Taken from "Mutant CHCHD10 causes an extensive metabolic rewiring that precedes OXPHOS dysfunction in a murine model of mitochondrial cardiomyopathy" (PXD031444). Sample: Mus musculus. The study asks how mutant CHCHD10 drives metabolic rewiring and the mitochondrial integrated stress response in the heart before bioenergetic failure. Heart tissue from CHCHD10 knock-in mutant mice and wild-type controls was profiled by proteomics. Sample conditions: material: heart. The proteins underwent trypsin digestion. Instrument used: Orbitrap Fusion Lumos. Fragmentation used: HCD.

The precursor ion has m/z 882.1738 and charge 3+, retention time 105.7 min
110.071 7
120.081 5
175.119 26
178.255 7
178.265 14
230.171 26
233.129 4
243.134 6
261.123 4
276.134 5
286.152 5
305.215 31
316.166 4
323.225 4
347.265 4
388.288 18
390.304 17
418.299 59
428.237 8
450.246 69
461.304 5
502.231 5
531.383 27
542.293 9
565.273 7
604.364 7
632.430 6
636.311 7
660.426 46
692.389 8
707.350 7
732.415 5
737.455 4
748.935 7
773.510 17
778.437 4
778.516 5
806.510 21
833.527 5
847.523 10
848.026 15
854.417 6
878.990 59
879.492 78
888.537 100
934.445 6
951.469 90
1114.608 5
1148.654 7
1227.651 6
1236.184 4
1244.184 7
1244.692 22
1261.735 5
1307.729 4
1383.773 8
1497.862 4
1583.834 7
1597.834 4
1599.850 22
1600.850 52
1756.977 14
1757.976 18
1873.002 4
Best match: (+304.21)-LLEIDPYLK(+304.21)PFAADFQR (confidence 0.99)
Elemental formula: C113[13C]14H196N24[15N]4O32; Calculated mass: 2643.4922 Da; Precursor error: +2.8 ppm; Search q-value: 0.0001; Observed mass: 2643.500 Da; Stretches of unproven order: P6-Y7, F15-Q16
Identified fragments: 175.119: y1 | 450.246: y3 | 565.273: y4 | 636.311: y5 | 707.350: y6 | 854.417: y7 | 951.469: y8 | 1383.773: y9 | 692.389: y9^2+ | 748.935: y10^2+ | 1756.977: y12 | 878.990: y12^2+ | 418.299: b1 | 531.383: b2 | 660.426: b3 | 773.510: b4 | 888.537: b5 | 1148.654: b7 | 1261.735: b8 | 847.523: b9^2+ | 286.152: y2-17 | 934.445: y8-17 | 390.304: a1 | 632.430: a3 | 233.129: internal PY-28 | 243.134: internal LE | 261.123: internal PY | 276.134: internal FQ | 316.166: internal PFA | 502.231: internal PFAAD | 806.510: internal PYLK(+304.21) | 120.081: F immonium | 305.215: tag ion | 848.026: b9^2+ 13C | 879.492: y12^2+ 13C | 1757.976: y12 13C